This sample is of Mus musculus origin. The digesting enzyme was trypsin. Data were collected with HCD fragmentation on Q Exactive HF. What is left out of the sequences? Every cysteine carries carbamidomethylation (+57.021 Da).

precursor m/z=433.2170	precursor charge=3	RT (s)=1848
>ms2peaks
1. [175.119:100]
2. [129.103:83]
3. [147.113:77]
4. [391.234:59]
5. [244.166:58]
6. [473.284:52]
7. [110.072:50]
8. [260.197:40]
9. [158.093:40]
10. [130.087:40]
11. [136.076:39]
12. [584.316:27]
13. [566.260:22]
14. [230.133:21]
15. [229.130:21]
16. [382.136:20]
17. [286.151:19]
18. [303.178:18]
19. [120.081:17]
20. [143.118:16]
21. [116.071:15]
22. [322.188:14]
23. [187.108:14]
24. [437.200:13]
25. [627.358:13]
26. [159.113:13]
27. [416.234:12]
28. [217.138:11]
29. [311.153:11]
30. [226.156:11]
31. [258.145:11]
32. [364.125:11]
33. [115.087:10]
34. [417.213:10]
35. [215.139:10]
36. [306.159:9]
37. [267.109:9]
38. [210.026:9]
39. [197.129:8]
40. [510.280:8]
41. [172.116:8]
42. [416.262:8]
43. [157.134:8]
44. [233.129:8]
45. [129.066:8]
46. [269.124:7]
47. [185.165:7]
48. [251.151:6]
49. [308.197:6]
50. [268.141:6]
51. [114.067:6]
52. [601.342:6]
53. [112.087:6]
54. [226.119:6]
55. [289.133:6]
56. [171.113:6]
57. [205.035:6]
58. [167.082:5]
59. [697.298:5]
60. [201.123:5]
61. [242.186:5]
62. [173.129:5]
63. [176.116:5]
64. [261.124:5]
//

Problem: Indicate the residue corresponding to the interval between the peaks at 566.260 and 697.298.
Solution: Spacing 131.038 -> methionine (M), residue mass 131.040.

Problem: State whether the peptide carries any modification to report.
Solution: No modifications to list.

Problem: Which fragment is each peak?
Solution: imm(H) at 110.072 | imm(R-NH3) at 112.087 | a2 at 157.134 | y1-NH3 at 158.093 | y1 at 175.119 | b4(2+) at 226.119 | y2-NH3 at 286.151 | y2 at 303.178 | b3 at 322.188 | int. HED-H2O at 364.125 | int. HED at 382.136 | y3 at 416.262 | y4 at 473.284 | b5 at 566.260 | y5-NH3 at 584.316 | y5 at 601.342 | b6 at 697.298

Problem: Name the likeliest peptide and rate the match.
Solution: {"ALHEDMQGLQR": "high"}

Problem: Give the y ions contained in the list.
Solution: y1, y2, y3, y4 and y5.